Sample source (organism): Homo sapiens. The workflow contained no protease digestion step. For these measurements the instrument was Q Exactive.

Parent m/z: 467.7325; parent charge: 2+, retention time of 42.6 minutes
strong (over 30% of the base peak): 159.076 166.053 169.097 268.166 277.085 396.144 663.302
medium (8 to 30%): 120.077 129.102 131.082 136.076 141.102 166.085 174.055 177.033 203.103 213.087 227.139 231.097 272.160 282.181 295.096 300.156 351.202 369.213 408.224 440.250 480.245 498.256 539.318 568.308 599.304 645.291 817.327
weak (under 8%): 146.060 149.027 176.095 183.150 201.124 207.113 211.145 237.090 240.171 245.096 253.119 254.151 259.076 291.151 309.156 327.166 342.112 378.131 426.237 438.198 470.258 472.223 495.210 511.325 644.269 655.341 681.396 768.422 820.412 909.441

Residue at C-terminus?
Methionine, M.

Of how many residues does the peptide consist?
It has 9 residues.

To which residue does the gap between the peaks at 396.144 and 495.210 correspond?
It works out to 99.066, which fits valine (V) (residue mass 99.068).

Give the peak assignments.
166.053: y1; 663.302: y6; 169.097: internal PA; 268.166: internal PAV; 159.076: b2; 396.144: y3; 277.085: y2-H2O; 131.082: a2; 351.202: b4-H2O; 440.250: b5; 498.256: internal PAVTE; 599.304: y6-CH4SO; 645.291: y6-H2O; 272.160: b3; 369.213: b4; 295.096: y2; 231.097: y2-CH4SO; 539.318: b6; 141.102: internal PA-CO; 282.181: internal ALP; 495.210: y4; 378.131: y3-H2O; 211.145: internal LP; 201.124: internal VT; 511.325: a6; 254.151: b3-H2O; 183.150: internal LP-CO

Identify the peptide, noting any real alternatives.
SALPAVTEM[Oxidation]
Estimated probability: 0.99

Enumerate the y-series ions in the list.
y1, y2, y3, y4 and y6.

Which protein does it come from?
Transmembrane protein 107 (TMEM107, Q6UX40), residues 118 to 126.

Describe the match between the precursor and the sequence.
The calculated m/z equals 467.7311; accordingly, the error equals +2.9 ppm.